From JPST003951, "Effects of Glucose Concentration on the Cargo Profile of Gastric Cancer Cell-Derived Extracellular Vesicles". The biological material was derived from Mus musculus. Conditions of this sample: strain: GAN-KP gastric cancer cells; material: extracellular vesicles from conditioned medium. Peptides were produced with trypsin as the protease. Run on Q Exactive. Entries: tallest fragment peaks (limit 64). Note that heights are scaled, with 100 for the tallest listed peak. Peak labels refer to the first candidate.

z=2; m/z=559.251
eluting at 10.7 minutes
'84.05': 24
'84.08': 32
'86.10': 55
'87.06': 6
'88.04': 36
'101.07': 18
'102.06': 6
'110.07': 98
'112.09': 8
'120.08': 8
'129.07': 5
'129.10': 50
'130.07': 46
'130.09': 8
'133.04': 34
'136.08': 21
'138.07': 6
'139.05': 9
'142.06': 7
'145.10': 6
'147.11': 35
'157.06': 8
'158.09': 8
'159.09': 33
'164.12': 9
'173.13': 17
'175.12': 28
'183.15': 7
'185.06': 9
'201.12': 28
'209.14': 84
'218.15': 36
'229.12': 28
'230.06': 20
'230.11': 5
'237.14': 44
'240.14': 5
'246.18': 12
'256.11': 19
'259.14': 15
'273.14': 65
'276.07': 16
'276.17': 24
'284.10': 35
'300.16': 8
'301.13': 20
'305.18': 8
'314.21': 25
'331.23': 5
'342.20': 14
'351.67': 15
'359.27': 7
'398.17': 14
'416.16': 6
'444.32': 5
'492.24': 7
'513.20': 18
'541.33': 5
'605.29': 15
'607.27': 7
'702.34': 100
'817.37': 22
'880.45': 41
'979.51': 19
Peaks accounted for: y1 +K 147.11, y2 +A 218.15, y3 +S 305.18, y6 +GQD 605.29, y7 +P 702.34, y7^2+ 351.67, y8 +D 817.37, b2 +NW 301.13, b3 +D 416.16, b4 +P 513.20, y1-18 129.10, y1-17 130.09, y2-17 201.12, b2-17 284.10, a1 87.06, a2 273.14, int(DPGQ) 398.17, Imm-Q-17 84.05, Imm-K-17 84.08, Imm-D 88.04, Imm-Q 101.07, Imm-W 159.09
Candidates, best first:
- NWDPGQDSAK - 99%
Cleavages seen: 6 of 9
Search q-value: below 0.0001
Taxon: Mus musculus
Order taken from the database: N1-W2, G5-D7